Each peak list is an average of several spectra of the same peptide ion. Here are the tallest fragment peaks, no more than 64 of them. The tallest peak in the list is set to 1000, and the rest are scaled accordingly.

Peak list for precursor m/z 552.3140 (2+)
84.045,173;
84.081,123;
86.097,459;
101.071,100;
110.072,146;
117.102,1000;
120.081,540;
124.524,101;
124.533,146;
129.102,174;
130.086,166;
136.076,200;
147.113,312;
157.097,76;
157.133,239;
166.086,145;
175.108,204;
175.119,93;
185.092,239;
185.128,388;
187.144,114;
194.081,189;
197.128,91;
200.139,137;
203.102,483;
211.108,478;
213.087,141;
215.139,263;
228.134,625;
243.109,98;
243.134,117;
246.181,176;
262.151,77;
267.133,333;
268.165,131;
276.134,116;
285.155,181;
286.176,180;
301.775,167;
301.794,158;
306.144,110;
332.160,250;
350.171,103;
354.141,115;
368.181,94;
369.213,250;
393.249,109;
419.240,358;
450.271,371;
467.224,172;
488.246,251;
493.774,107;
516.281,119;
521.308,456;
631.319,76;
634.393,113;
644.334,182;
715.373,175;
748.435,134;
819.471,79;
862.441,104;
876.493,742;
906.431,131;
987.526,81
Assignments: 147.113 y1 | 246.181 y2 | 393.249 y3 | 450.271 y4 | 521.308 y5 | 634.393 y6 | 748.435 y7 | 819.471 y8 | 876.493 y9 | 228.134 b2 | 285.155 b3 | 129.102 y1-H2O | 130.086 y1-NH3 | 987.526 y10-NH3 | 211.108 b2-NH3 | 200.139 a2 | 243.109 internal-GAN | 276.134 internal-AGF | 84.045 immonium Q-NH3 | 84.081 immonium K-NH3 | 86.097 immonium L/I | 101.071 immonium Q | 120.081 immonium F
Best match: VQGANIAGFVK, 0.99
Molecular formula: C50H82N14O14; Bond coverage: 9 of 10; From protein: NADP-specific glutamate dehydrogenase (gdhA, P00370); Protein positions: 426-436; Taxon: Escherichia coli; Residues the ladder does not order: V1-Q2

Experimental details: organism=Escherichia coli. Fragmentation technique: HCD.